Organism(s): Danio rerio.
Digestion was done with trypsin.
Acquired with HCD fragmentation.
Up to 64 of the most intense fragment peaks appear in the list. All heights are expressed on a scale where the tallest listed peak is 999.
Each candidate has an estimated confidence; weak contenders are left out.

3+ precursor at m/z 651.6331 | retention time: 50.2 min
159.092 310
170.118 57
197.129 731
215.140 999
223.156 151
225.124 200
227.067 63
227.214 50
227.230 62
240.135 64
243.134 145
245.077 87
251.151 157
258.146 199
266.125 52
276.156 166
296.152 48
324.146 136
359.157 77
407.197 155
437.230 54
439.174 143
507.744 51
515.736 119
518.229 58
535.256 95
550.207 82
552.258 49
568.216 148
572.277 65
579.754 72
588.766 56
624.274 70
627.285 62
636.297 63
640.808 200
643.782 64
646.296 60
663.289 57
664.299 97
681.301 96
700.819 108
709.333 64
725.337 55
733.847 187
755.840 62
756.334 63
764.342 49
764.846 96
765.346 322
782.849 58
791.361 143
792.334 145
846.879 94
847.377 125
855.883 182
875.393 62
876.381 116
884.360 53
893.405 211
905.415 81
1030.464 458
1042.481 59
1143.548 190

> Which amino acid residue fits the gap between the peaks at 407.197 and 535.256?
For a gap of 128.059, the match is glutamine (Q), with residue mass 128.059.

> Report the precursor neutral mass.
1951.877 Da [(m/z − 1.00728) × 3].

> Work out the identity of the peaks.
| m/z | ion |
|---|---|
| 276.16 | y2 +EK |
| 407.20 | y3 +M |
| 535.26 | y4 +Q |
| 664.30 | y5 +E |
| 765.35 | y6 +T |
| 893.41 | y7 +Q |
| 1030.46 | y8 +H |
| 515.74 | y8^2 |
| 1143.55 | y9 +I |
| 572.28 | y9^2 |
| 640.81 | y10^2 +H |
| 733.85 | y11^2 +W |
| 791.36 | y12^2 +D |
| 855.88 | y13^2 +E |
| 243.13 | b2 +EL |
| 258.15 | y2-H2O |
| 518.23 | y4-NH3 |
| 875.39 | y7-H2O |
| 876.38 | y7-NH3 |
| 725.34 | y11-NH3^2 |
| 782.85 | y12-NH3^2 |
| 846.88 | y13-H2O^2 |
| 847.38 | y13-NH3^2 |
| 225.12 | b2-H2O |
| 792.33 | b6-H2O |
| 905.42 | b7-H2O |
| 1042.48 | b8-H2O |
| 636.30 | b10-H2O^2 |
| 700.82 | b11-H2O^2 |
| 764.85 | b12-H2O^2 |
| 215.14 | a2 |
| 223.16 | int(HI-CO) |
| 227.07 | int(ED-H2O) |
| 245.08 | int(ED) |
| 251.15 | int(HI) |
| 266.13 | int(HQ) |
| 296.15 | int(WH-CO) |
| 324.15 | int(WH) |
| 359.16 | int(QTE) |
| 437.23 | int(WHI) |
| 439.17 | int(DWH) |
| 552.26 | int(DWHI) |
| 568.22 | int(EDWH) |
| 159.09 | immonium W |

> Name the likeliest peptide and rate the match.
ELEDWHIHQTEQMEK
Match probability: 99%

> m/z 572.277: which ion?
The annotation at m/z 572.277 is y9^2, which stands for the last 9 residues (IHQTEQMEK), charge 2+.

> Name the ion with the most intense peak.
The identity of the m/z 215.140 peak is a2: the first 2 residues (EL), charge 1+, minus CO.